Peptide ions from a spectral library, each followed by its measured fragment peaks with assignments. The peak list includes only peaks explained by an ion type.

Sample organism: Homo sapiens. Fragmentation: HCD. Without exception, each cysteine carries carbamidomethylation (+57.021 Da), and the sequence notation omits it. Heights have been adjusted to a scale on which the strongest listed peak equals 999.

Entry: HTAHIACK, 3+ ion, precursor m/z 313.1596
110.07 999 H immonium
129.10 327 y1-H2O+
130.09 134 y1-NH3+
133.04 103 C(cam) immonium
147.11 182 y1+
210.11 321 y5+++
221.10 21 b2-H2O+
224.11 102 b4++
239.11 170 b2+
271.64 26 b5-H2O++
280.65 63 b5++
289.13 34 y2-H2O+
290.12 24 y2-NH3+
292.14 52 b3-H2O+
307.14 199 y2+
310.15 114 b3+
316.17 66 b6++
322.19 21 int(AHI)
378.18 255 y3+
419.21 75 a4+
429.20 71 b4-H2O+
447.21 242 b4+
491.26 96 y4+
ID confidence: 0.99

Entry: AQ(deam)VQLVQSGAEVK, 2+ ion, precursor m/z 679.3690
101.07 378 Q immonium
102.06 119 E immonium
129.10 252 y1-H2O+
130.09 157 y1-NH3+
147.11 320 y1+
173.09 344 a2+
201.09 999 b2+
201.12 338 int(Q(deam)V-CO)
214.16 171 int(QL-CO)
228.13 607 int(VQ)
229.12 100 int(Q(deam)V)
242.15 181 int(QL)
246.18 326 y2+
300.16 320 b3+
341.22 230 int(VQL)
357.18 382 int(Q(deam)VQ)
357.21 81 y3-H2O+
375.22 141 y3+
428.21 196 b4+
446.26 158 y4+
470.26 177 int(Q(deam)VQL)
503.28 153 y5+
520.79 141 y10-H2O++
541.30 178 b5+
590.32 374 y6+
700.36 87 y7-H2O+
701.35 225 y7-NH3+
718.37 516 y7+
817.44 821 y8+
930.53 766 y9+
1041.56 214 y10-NH3+
1058.58 292 y10+
1157.65 114 y11+
ID confidence: 0.99